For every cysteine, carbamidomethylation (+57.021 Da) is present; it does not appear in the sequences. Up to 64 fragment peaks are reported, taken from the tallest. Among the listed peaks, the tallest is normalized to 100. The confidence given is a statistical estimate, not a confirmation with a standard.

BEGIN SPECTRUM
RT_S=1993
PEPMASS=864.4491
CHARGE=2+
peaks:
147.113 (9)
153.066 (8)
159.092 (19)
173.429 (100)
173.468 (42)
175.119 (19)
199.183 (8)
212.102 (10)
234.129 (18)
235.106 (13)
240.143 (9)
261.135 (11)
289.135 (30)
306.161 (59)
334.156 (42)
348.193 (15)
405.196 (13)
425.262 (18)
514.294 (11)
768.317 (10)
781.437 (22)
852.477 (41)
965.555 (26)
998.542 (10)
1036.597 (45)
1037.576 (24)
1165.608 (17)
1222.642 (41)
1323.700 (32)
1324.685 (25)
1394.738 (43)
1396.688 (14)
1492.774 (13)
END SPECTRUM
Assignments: {"175.119": "y1", "425.262": "y3", "781.437": "y6", "852.477": "y7", "965.555": "y8", "1036.597": "y9", "1222.642": "y11", "1323.700": "y12", "1394.738": "y13", "334.156": "b2", "405.196": "b3", "306.161": "a2", "159.092": "imm W"}
Suggested sequence: WFATGEALANLEHLR [very strong]
PTMs: none | Elemental formula: C79H118N22O22 | Calculated monoisotopic mass: 1726.8791 Da | Mass error: +2.6 ppm | Cleavages seen: 9 of 14 | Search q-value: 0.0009 | Measured neutral mass: 1726.884 Da

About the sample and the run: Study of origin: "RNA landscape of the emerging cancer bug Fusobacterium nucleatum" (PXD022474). The biological material was derived from Fusobacterium nucleatum subsp. nucleatum ATCC 23726. Proteins alkylated, acetone precipitated and trypsin digested; peptides desalted and analysed by nano LC-MS/MS on an Orbitrap Fusion with PicoView ion source. Sample conditions: strain: ATCC 23726. The sample was digested using trypsin. Fragmentation was carried out by HCD, with Orbitrap Fusion as the instrument.